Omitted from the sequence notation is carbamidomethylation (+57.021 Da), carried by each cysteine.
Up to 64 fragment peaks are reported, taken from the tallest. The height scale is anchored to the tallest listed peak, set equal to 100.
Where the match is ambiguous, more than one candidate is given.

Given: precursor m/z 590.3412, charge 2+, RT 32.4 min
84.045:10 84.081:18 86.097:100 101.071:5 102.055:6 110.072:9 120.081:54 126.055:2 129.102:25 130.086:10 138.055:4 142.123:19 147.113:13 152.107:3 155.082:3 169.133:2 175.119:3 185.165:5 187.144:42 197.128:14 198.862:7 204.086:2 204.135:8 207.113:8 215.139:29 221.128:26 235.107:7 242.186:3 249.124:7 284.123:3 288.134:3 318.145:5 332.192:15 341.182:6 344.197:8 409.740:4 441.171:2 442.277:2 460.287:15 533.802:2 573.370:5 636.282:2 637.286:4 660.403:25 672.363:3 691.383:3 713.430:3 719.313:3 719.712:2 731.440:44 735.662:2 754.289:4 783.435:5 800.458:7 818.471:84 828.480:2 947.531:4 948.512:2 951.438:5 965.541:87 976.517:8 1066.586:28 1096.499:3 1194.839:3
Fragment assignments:
imm(Q-NH3)	84.045
imm(K-NH3)	84.081
imm(L/I)	86.097
imm(Q)	101.071
imm(F)	120.081
y(1)-H2O+	129.102
y(1)-NH3+	130.086
y(1)+	147.113
a(2)+	187.144
b(2)-H2O+	197.128
int FS-CO	207.113
b(2)+	215.139
int TF-CO	221.128
int FS	235.107
int LK	242.186
int TF	249.124
y(3)+	332.192
b(3)-H2O+	344.197
y(8)++	409.740
y(4)-H2O+	442.277
y(4)+	460.287
y(10)++	533.802
y(5)+	573.370
y(6)+	660.403
y(7)-H2O+	713.430
y(7)+	731.440
y(8)-H2O+	800.458
y(8)+	818.471
y(9)-H2O+	947.531
y(9)-NH3+	948.512
y(9)+	965.541
y(10)+	1066.586
Leading candidate: ITFSASLKGQK
How sure: 0.99
Matched intensity: 83% | Bond coverage: 9 of 10 | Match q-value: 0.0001 | Neutral mass: 1178.668 Da

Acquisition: The specimen is from Schistosoma mansoni. The sample: material: esophageal fragment; time: adult, 45 days after mouse infection. Proteolysis was carried out with trypsin.